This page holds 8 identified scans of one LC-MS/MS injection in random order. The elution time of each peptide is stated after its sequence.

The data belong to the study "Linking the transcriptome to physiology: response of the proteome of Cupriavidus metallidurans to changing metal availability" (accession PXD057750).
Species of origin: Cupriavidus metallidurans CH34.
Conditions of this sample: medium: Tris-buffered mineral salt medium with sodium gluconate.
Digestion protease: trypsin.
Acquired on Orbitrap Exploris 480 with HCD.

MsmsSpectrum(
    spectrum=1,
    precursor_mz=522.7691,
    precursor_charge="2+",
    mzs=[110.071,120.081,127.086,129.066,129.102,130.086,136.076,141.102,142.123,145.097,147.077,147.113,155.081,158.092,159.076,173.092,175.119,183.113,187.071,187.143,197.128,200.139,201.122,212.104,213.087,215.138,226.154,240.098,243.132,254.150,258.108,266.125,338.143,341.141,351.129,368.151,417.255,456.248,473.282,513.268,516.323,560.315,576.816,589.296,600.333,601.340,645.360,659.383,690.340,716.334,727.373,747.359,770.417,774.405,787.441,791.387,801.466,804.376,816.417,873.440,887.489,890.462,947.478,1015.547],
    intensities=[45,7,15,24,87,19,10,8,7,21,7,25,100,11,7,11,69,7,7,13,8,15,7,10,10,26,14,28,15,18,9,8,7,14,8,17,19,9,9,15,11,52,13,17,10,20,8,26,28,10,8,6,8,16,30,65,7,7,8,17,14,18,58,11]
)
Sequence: PGVTTGELDR (prob. 0.99)
Fragment assignments:
127.086 a2
155.081 b2
158.092 y1-NH3
175.119 y1
226.154 a3
254.150 b3
456.248 b5
513.268 b6
589.296 y5
690.340 y6
791.387 y7
873.440 y8-NH3
890.462 y8
947.478 y9
tR = 29.9 min

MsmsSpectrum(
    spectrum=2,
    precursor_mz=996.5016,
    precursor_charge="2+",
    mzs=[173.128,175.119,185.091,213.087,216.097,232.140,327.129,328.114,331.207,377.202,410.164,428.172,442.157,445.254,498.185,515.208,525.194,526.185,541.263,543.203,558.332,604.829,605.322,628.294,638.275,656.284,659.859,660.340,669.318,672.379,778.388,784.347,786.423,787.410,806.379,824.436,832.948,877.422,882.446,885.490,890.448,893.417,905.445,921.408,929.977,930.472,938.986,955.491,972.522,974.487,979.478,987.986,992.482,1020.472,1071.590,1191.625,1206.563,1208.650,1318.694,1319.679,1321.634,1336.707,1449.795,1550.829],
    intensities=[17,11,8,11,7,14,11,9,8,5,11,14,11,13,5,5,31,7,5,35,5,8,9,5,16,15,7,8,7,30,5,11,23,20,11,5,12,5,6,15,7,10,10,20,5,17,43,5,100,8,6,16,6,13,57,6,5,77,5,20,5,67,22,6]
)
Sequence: DPDNTIQHVSVNNLNVGR (prob. 0.99)
Fragment assignments:
175.119 y1
185.091 a2
213.087 b2
216.097 int. NT
232.140 y2
327.129 int. PDN
328.114 b3
331.207 y3
442.157 b4
445.254 y4
515.208 a5
525.194 b5-H2O
541.263 int. PDNTI
543.203 b5
558.332 y5
604.829 y11++
628.294 a6
638.275 b6-H2O
656.284 b6
659.859 y12-H2O++
660.340 y12-NH3++
669.318 int. PDNTIQ
672.379 y6
784.347 b7
786.423 y7
824.436 y15-NH3++
832.948 y15++
885.490 y8
893.417 a8
921.408 b8
929.977 y17-H2O++
930.472 y17-NH3++
938.986 y17++
955.491 y9-NH3
972.522 y9
987.986 prec-NH3++
992.482 a9
1020.472 b9
1071.590 y10
1191.625 y11-NH3
1206.563 b11
1208.650 y11
1318.694 y12-H2O
1319.679 y12-NH3
1336.707 y12
1449.795 y13
1550.829 y14
tR = 106.3 min

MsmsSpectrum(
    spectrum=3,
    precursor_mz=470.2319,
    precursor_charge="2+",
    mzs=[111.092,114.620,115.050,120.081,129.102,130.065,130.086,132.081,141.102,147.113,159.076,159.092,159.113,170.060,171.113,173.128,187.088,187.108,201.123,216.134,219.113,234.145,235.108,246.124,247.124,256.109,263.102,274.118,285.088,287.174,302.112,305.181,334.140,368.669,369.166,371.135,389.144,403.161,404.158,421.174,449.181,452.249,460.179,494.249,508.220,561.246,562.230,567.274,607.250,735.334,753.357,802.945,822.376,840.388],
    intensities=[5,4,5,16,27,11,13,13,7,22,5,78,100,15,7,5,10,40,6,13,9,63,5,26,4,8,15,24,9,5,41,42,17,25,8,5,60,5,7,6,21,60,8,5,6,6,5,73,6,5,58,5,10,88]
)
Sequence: VSWDFASK (prob. 0.99)
Fragment assignments:
120.081 Imm-F
129.102 y1-H2O
130.086 y1-NH3
147.113 y1
159.076 int. AS
159.092 Imm-W
159.113 a2
187.108 b2
216.134 y2-H2O
219.113 int. FA
234.145 y2
235.108 int. DF-CO
246.124 int. SW-CO
256.109 int. SW-H2O
263.102 int. DF
274.118 int. SW
287.174 y3-H2O
302.112 int. WD
305.181 y3
334.140 int. DFA
368.669 y6-NH3++
371.135 int. SWD-H2O
389.144 int. SWD
421.174 int. DFAS
449.181 int. WDF
452.249 y4
567.274 y5
753.357 y6
822.376 y7-H2O
840.388 y7
tR = 153.4 min

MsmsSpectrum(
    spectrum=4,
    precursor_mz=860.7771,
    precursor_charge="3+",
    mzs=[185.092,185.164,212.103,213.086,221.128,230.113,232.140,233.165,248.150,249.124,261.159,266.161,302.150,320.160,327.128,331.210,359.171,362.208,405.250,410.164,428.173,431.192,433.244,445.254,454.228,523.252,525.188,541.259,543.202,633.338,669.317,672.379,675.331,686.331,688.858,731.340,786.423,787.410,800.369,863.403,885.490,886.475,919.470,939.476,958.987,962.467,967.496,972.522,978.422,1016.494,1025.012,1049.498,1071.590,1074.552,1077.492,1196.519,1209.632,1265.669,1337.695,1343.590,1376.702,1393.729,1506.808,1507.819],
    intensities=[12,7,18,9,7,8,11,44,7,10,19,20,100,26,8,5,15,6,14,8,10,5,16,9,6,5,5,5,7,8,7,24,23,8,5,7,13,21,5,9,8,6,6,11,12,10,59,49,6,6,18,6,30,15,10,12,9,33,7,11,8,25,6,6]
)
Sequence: ATFIVDPDNTIQH(cam)VSVNNLNVGR (prob. 0.90)
Fragment assignments:
185.092 int. DP-CO
213.086 int. DP
221.128 int. TF-CO
232.140 y2
233.165 int. FI-CO
249.124 int. TF
261.159 int. FI
302.150 b3-H2O
320.160 b3
327.128 int. PDN
331.210 y3
362.208 int. TFI
405.250 a4
433.244 b4
445.254 y4
541.259 int. PDNTI
633.338 y11++
669.317 int. PDNTIQ
672.379 y6
688.858 y12-NH3++
786.423 y7
885.490 y8
958.987 y17-NH3++
967.496 y17++
972.522 y9
1016.494 y18-NH3++
1025.012 y18++
1071.590 y10
1074.552 y19++
1265.669 y11
1376.702 y12-NH3
1393.729 y12
1506.808 y13
1507.819 y13 iso1
tR = 106.3 min

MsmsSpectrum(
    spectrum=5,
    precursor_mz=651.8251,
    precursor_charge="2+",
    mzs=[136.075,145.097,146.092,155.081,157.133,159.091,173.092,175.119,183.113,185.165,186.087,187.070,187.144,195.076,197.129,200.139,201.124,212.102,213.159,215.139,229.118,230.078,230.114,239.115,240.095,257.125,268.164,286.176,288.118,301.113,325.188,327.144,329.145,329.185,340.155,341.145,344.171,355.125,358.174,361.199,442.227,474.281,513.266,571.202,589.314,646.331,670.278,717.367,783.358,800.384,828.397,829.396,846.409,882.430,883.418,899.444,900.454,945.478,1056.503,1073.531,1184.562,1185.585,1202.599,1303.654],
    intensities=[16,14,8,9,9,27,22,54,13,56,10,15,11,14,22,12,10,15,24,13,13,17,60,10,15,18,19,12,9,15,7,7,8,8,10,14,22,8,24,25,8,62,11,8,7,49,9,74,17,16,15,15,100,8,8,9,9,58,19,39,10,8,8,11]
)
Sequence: TQQVEAGDIWR (prob. 0.99)
Fragment assignments:
159.091 Imm-W
175.119 y1
201.124 int. VE-CO
212.102 b2-H2O
229.118 int. VE
230.114 b2
257.125 int. QQ
341.145 b3-NH3
344.171 y2-NH3
358.174 b3
361.199 y2
474.281 y3
589.314 y4
646.331 y5
717.367 y6
828.397 y7-H2O
829.396 y7-H2O iso1
846.409 y7
945.478 y8
1056.503 y9-NH3
1073.531 y9
1184.562 y10-NH3
tR = 158.6 min

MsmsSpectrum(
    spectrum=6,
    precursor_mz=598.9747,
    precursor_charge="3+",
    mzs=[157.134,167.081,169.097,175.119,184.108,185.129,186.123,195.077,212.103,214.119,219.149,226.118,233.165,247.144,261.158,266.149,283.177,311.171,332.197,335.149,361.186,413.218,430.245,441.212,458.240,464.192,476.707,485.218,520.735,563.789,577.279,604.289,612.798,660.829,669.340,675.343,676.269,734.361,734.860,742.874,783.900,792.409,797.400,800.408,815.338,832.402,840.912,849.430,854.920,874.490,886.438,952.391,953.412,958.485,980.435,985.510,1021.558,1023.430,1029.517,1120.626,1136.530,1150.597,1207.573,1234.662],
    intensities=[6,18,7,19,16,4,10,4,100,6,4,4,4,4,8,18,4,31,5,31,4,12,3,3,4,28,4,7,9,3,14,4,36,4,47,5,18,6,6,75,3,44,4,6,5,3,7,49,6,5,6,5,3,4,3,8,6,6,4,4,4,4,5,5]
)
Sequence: PNVFLALAHRPDEC(cam)R (prob. 0.99)
Fragment assignments:
157.134 int. LA-CO
175.119 y1
184.108 a2
185.129 int. LA
186.123 int. NV-CO
195.077 b2-NH3
212.103 b2
214.119 int. NV
219.149 int. VF-CO
233.165 int. FL-CO
247.144 int. VF
261.158 int. FL
283.177 a3
311.171 b3
332.197 int. FLA
335.149 y2
361.186 int. NVF
430.245 a4
441.212 b4-NH3
458.240 b4
464.192 y3
476.707 y7-NH3++
485.218 y7++
520.735 y8++
577.279 y9++
604.289 y10-NH3++
612.798 y10++
660.829 y11-NH3++
669.340 y11++
676.269 y5
734.361 y12-NH3++
734.860 y12-NH3++ iso1
742.874 y12++
783.900 y13-NH3++
792.409 y13++
815.338 y6-NH3
840.912 y14-NH3++
849.430 y14++
1136.530 y9-NH3
1207.573 y10-NH3
tR = 120.5 min

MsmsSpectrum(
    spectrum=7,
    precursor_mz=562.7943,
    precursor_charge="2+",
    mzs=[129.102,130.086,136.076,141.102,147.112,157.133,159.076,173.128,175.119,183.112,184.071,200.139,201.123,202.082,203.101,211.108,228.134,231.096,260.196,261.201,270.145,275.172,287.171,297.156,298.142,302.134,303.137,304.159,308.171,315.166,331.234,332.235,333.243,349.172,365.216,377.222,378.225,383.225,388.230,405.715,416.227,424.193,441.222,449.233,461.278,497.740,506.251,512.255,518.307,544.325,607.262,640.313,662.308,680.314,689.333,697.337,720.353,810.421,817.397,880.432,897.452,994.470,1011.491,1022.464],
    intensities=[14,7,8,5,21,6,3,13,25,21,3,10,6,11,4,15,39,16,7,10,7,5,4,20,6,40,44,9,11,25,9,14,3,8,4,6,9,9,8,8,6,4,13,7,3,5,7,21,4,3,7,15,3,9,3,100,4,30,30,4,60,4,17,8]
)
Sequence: LNSLGQAHER (prob. 0.99)
Fragment assignments:
173.128 int. SL-CO
175.119 y1
183.112 int. SL-H2O
184.071 int. NS-H2O
200.139 a2
201.123 int. SL
202.082 int. NS
211.108 b2-NH3
228.134 b2
287.171 a3
297.156 b3-H2O
298.142 b3-NH3
304.159 y2
315.166 b3
349.172 y6++
405.715 y7++
424.193 y3-NH3
441.222 y3
449.233 y8++
497.740 y9-NH3++
506.251 y9++
512.255 y4
640.313 y5
680.314 y6-NH3
697.337 y6
810.421 y7
880.432 y8-NH3
897.452 y8
994.470 y9-NH3
1011.491 y9
tR = 43.7 min

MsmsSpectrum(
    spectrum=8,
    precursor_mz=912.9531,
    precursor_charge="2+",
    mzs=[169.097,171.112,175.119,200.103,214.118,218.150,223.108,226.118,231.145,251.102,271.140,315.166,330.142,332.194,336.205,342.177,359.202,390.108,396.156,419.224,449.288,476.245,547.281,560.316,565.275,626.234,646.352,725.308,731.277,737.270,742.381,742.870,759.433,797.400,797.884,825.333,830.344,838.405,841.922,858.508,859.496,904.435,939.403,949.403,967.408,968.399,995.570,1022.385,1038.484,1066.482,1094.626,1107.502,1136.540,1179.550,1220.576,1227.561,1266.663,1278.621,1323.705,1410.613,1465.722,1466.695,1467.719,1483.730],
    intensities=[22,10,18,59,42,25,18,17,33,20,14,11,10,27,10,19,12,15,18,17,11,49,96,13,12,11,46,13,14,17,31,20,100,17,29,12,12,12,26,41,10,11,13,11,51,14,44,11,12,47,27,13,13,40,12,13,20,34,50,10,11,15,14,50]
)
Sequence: AAAQC(cam)GGDVHVLVAGSNAK (prob. 0.99)
Fragment assignments:
171.112 int. VA
200.103 int. AQ
214.118 b3
218.150 y2
271.140 int. AAQ
315.166 y3-NH3
330.142 int. AGSN
332.194 y3
336.205 int. VHV
342.177 b4
390.108 int. C(cam)GGD
419.224 y4
449.288 int. VHVL
476.245 y5
547.281 y6
646.352 y7
731.277 b8
759.433 y8
797.400 y16-H2O++
797.884 y16-NH3++
830.344 b9
841.922 y17++
858.508 y9
904.435 prec-NH3++
939.403 a10
949.403 b10-H2O
967.408 b10
995.570 y10
1038.484 a11
1066.482 b11
1094.626 y11
1179.550 b12
1266.663 y13
1278.621 b13
1323.705 y14
1465.722 y15-H2O
1466.695 y15-NH3
1483.730 y15
tR = 84.1 min